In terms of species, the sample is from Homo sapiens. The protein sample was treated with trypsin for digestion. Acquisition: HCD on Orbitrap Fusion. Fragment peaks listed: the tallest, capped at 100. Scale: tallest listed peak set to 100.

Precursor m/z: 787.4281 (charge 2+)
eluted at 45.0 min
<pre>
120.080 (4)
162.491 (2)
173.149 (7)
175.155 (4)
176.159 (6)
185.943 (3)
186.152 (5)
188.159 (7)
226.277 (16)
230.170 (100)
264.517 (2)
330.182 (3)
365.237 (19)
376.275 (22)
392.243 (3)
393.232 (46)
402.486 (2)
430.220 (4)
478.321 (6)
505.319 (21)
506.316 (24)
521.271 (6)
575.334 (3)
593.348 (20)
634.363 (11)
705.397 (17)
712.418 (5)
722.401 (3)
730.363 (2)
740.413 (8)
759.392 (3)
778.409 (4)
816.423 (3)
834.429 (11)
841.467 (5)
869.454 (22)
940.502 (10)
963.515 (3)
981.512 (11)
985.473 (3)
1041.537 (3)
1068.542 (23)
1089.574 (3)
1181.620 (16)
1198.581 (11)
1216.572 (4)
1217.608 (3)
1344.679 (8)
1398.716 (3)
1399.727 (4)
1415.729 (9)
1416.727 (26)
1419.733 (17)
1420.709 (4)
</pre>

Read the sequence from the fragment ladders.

The precursor at m/z 787.4281 with charge 2+ has a neutral mass of 1572.842 Da.

y series (read from the C-terminus; start 19.018, water plus a proton):
y1 376.275: +357.257 = K(+229.16)
y2 505.319: +129.044 = E
y3 634.363: +129.044 = E
y4 705.397: +71.034 = A
y5 834.429: +129.032 = E
y6 981.512: +147.083 = F
y7 1068.542: +87.030 = S
y8 1181.620: +113.078 = L/I
Whole peptide (MH+) minus the last y ion: 392.23 = Y with the terminal +229.16

In the b series, reading runs from the N-terminus and begins at a proton (1.007):
b1 393.232: +392.225 = Y with the terminal +229.16
b2 506.316: +113.084 = L/I
b3 593.348: +87.032 = S
b4 740.413: +147.065 = F
b5 869.454: +129.041 = E
b6 940.502: +71.048 = A
b8 1198.581: +258.079 = possibly E + E
Subtract the last b ion from the whole peptide (MH+, less water): 357.26 = K(+229.16)

Sequence matched: (tmt)-YLSFEAEEK(tmt) (theoretical mass 1572.844 Da). Telling L from I takes more than these masses.

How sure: 0.99
Annotated peaks: 230.17 is tag ion, 393.23 is b(1), 506.32 is b(2), 1068.54 is y(7), 376.28 is y(1), 869.45 is b(5), 505.32 is y(2), 593.35 is b(3), 365.24 is a(1), 705.40 is y(4), 1181.62 is y(8), 981.51 is y(6), 634.36 is y(3), 834.43 is y(5), 1198.58 is b(8), 940.50 is b(6), 740.41 is b(4), 478.32 is a(2), 712.42 is a(4), 841.47 is a(5), 778.41 is prec-18^2, 120.08 is F immonium, 816.42 is y(5)-18, 575.33 is b(3)-18, 722.40 is b(4)-18, 963.52 is y(6)-18